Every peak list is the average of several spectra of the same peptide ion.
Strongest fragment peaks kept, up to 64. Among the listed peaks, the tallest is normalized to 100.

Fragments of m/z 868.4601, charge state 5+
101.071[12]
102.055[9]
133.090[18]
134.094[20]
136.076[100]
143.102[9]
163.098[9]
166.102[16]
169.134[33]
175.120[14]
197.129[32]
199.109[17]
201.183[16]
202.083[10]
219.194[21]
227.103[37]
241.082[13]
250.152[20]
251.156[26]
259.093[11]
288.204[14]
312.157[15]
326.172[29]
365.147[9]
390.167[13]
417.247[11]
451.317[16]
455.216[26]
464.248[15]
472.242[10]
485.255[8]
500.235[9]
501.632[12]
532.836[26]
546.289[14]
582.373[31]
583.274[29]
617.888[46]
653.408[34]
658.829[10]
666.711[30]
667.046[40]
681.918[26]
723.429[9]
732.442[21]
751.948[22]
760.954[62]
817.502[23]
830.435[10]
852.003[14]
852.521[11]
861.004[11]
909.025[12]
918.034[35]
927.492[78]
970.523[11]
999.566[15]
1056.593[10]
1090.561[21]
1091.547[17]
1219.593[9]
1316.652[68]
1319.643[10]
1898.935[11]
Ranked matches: {"(+304.21)-K(+304.21)GGVNVAAGTGISNYIN(+0.98)TIPVEEQPEYPGNLELER": "highly likely", "(+304.21)-K(+304.21)GGVNVAAGTGISN(+0.98)YINTIPVEEQPEYPGNLELER": "less likely"}
The site of the modification is ambiguous.
Modified residues: an iTRAQ 8-plex tag on the N-terminus, an iTRAQ 8-plex tag on K1 and deamidation on N17; Calculated mass: 4337.2641 Da; Explained intensity: 76%
Peak identities (first sequence): y1 +R 175.120 | y3 +LE 417.247 | y4 +E 546.289 | y7 +GNL 830.435 | y8 +P 927.492 | y8 2+ 464.248 | y9 +Y 1090.561 | y10 +E 1219.593 | y11 +P 1316.652 | y11 2+ 658.829 | y16 1898.935 | b5 2+ 532.836 | b6 2+ +V 582.373 | b7 2+ +A 617.888 | b8 2+ +A 653.408 | b9 2+ +G 681.918 | b10 2+ +T 732.442 | b11 2+ +G 760.954 | b12 2+ +I 817.502 | b13 2+ +S 861.004 | b14 2+ +N 918.034 | b15 2+ +Y 999.566 | b10-H2O 2+ 723.429 | b11-H2O 2+ 751.948 | b13-H2O 2+ 852.003 | b14-H2O 2+ 909.025 | int. PV-CO 169.134 | int. PV 197.129 | int. PE-CO 199.109 | int. SN 202.083 | int. PE 227.103 | int. EE-H2O 241.082 | int. EE 259.093 | int. PVE 326.172 | int. SNY 365.147 | int. PEY 390.167 | int. PVEE 455.216 | int. LELE 485.255 | int. PVEEQ 583.274 | immonium Q 101.071 | immonium E 102.055 | immonium Y 136.076 | y9 M+1 1091.547

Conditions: Sample: Escherichia coli. MS2 fragmentation method: HCD.